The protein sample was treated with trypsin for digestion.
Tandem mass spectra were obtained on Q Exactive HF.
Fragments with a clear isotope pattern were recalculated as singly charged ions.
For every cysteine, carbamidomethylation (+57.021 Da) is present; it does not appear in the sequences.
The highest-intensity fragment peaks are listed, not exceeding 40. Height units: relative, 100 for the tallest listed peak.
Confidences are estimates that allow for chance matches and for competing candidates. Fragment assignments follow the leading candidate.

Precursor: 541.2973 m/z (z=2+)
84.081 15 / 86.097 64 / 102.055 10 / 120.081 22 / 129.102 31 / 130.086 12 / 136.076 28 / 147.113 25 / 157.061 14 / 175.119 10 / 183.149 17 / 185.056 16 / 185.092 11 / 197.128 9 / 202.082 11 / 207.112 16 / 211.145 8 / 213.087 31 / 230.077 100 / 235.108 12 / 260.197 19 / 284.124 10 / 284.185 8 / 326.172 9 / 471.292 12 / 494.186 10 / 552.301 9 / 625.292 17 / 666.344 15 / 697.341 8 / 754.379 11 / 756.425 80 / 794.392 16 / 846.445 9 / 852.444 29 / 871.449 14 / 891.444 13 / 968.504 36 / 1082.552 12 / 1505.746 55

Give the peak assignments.
84.081 imm. K-NH3, 86.097 imm. L/I, 129.102 y(1)-H2O+, 130.086 y(1)-NH3+, 147.113 y(1)+, 183.149 a(2)+, 211.145 b(2)+, 260.197 y(2)+, 326.172 b(3)+, 471.292 y(4)+, 756.425 y(7)+, 871.449 y(8)+, 968.504 y(9)+

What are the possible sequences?
1) LPDPSTPNLK (confidence 0.99)

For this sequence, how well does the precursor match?
m/z (calc) = 541.2980; error = -1.4 ppm.

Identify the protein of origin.
Transcription regulator (NOT1, F4HVV6), residues 2191 to 2200; the same sequence is also encoded elsewhere (other genes: 5).

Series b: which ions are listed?
b2 and b3.